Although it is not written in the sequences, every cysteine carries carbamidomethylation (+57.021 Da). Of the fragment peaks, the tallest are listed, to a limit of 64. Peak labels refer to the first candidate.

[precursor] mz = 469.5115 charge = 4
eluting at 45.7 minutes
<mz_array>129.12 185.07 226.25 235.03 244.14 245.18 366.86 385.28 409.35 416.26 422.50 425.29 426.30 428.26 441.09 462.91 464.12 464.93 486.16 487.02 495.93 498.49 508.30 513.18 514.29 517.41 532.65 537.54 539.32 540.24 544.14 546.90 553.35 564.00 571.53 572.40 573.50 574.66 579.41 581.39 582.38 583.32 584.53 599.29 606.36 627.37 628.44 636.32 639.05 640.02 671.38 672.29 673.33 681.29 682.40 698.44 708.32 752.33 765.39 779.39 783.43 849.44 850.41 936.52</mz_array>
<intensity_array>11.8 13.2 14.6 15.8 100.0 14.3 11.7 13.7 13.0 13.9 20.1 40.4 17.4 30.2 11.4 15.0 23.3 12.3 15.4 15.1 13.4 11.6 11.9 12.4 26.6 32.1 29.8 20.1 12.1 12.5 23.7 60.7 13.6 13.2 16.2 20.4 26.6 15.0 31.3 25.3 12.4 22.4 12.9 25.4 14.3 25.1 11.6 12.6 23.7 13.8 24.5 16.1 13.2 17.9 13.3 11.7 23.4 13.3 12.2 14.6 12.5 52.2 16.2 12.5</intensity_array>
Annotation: 129.12 [y_1-H2O] | 244.14 [y_2] | 462.91 [y_9++] | 486.16 [b_4] | 498.49 [y_10++] | 546.90 [y_11++] | 553.35 [b_11++] | 581.39 [b_5-H2O or y_12-H2O++] | 599.29 [b_5] | 639.05 [y_13++] | 671.38 [y_6] | 752.33 [y_7-H2O or y_15++] | 765.39 [b_7-H2O] | 783.43 [b_7] | 849.44 [y_8-H2O] | 850.41 [y_8-H2O isotope]
Likeliest peptide: EKDLLPSPAGPVPSKDPK
Est. probability: 0.99
Other candidates: none
Modifications: none
Formula: C84H139N21O27
Error: +1.0 ppm
Explained intensity: 34%
Bond coverage: 8 of 17
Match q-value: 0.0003
Taxon: Homo sapiens
Observed mass: 1874.017 Da

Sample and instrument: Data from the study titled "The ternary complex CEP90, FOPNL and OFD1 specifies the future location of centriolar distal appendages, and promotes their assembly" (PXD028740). Sample origin: Homo sapiens. Sample details: strain: HEK293 Flp-In T-REx; material: centrosome-nucleus complexes; extract: streptavidin pull-down (BioID). Enzymatic digestion was performed using trypsin. Acquisition: CID on Orbitrap Fusion. The fragment scans are low resolution (about ±0.5 m/z).